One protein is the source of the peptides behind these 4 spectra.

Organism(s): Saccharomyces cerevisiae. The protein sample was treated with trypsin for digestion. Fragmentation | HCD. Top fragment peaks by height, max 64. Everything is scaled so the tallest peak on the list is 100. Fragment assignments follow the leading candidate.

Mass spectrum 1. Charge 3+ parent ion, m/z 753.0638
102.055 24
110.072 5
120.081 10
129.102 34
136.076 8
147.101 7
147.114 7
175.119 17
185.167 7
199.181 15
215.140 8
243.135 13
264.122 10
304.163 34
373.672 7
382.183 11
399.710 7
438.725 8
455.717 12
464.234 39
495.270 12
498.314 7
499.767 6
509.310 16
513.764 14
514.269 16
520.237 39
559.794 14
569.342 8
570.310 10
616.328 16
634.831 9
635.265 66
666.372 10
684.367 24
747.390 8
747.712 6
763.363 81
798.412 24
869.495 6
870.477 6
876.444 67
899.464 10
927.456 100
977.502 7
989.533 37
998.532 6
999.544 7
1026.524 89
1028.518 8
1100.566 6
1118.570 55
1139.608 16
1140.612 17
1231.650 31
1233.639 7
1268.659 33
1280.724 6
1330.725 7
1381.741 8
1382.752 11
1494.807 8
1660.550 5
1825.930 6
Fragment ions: y1 = 175.119 | y2 = 304.163 | y4 = 520.237 | y5 = 635.265 | y6 = 763.363 | y6(2+) = 382.183 | y7 = 876.444 | y7(2+) = 438.725 | y8 = 989.533 | y8(2+) = 495.270 | y9 = 1118.570 | y9(2+) = 559.794 | y10 = 1231.650 | y10(2+) = 616.328 | y11 = 1330.725 | b5 = 569.342 | b6 = 684.367 | b7 = 798.412 | b7(2+) = 399.710 | b8 = 927.456 | b8(2+) = 464.234 | b9 = 1026.524 | b9(2+) = 513.764 | b10 = 1139.608 | b10(2+) = 570.310 | b11 = 1268.659 | b11(2+) = 634.831 | b12 = 1381.741 | b13 = 1494.807 | b17(2+) = 977.502 | y6-NH3(2+) = 373.672 | y9-H2O = 1100.566 | b8-NH3(2+) = 455.717 | a8 = 899.464 | a9 = 998.532 | prec-NH3(3+) = 747.390 | IE-CO internal = 215.140 | IE internal = 243.135 | imm. E = 102.055 | b9(2+) M+1 = 514.269 | a9 M+1 = 999.544 | b10 M+1 = 1140.612 | b12 M+1 = 1382.752
Possible identities:
* IRDIADNEVIELLKDSEER | 0.99

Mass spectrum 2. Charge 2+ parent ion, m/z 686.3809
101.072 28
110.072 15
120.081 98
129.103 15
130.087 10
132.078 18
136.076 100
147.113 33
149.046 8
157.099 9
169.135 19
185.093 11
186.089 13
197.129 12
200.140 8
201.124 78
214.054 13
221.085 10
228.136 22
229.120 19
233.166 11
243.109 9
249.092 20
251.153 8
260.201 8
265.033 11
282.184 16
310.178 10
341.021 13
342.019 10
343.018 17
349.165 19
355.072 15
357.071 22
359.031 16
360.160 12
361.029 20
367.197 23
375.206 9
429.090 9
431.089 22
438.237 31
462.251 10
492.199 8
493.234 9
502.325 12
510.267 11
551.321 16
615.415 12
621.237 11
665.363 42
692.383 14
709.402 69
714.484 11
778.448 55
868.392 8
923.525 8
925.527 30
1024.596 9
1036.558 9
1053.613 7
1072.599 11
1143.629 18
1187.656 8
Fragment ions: y1 = 147.113 | y2 = 260.201 | y4 = 502.325 | y5 = 615.415 | y6 = 714.484 | y9 = 1072.599 | y10 = 1143.629 | b2 = 229.120 | y1-H2O = 129.103 | y1-NH3 = 130.087 | a2 = 201.124
Possible identities:
* DIADNEVIELLK | 0.90

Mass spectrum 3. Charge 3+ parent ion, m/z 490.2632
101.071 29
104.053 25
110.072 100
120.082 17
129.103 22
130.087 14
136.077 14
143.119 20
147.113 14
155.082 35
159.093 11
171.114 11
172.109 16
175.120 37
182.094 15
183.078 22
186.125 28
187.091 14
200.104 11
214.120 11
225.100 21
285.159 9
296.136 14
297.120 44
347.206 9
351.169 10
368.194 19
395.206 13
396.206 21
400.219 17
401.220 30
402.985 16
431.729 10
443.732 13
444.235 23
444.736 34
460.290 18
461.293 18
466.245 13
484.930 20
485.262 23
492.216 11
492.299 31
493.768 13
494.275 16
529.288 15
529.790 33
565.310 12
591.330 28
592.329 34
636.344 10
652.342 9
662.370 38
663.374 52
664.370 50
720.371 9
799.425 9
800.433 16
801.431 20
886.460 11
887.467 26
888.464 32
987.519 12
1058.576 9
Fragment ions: y1 = 175.120 | y3 = 347.206 | y4 = 460.290 | y5 = 591.330 | y6 = 662.370 | y7 = 799.425 | y7(2+) = 400.219 | y8 = 886.460 | y8(2+) = 443.732 | b2 = 200.104 | b2-H2O = 182.094 | b2-NH3 = 183.078 | b3-H2O = 296.136 | b3-NH3 = 297.120 | b4-H2O = 395.206 | b5-H2O = 466.245 | b6-H2O = 565.310 | b7-H2O = 652.342 | a1 = 101.071 | a2 = 172.109 | ANV internal = 285.159 | imm. M = 104.053 | imm. H = 110.072
Possible identities:
* QANVAVSHAMLATR | 0.99

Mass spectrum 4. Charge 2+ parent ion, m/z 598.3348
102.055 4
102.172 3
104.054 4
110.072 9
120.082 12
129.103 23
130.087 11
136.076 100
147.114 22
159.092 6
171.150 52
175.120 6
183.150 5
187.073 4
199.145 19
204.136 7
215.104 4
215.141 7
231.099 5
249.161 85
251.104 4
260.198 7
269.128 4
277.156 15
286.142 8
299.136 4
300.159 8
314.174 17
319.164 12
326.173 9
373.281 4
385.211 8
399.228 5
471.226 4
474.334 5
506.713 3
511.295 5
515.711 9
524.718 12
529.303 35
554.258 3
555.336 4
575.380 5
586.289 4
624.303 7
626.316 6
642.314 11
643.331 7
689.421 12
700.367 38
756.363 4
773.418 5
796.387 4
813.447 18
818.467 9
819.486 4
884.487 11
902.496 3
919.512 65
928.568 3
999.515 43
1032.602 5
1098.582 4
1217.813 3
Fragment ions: y1 = 147.114 | y2 = 260.198 | y3 = 373.281 | y4 = 474.334 | y5 = 575.380 | y6 = 689.421 | y7 = 818.467 | y8 = 919.512 | y9 = 1032.602 | b2 = 277.156 | y1-H2O = 129.103 | y1-NH3 = 130.087 | y8-NH3 = 902.496 | a2 = 249.161 | IT internal = 215.141 | TE internal = 231.099 | imm. E = 102.055 | imm. Y = 136.076
Possible identities:
* YITENTTLLK | 0.99

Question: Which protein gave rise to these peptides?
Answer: Mitochondrial inner membrane i-AAA protease supercomplex subunit YME1 (YME1, P32795).

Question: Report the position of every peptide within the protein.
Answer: QANVAVSHAMLATR (94-107), YITENTTLLK (253-262), IRDIADNEVIELLKDSEER (655-673), DIADNEVIELLK (657-668).

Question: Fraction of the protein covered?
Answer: 6%, that is 43 of 747 residues.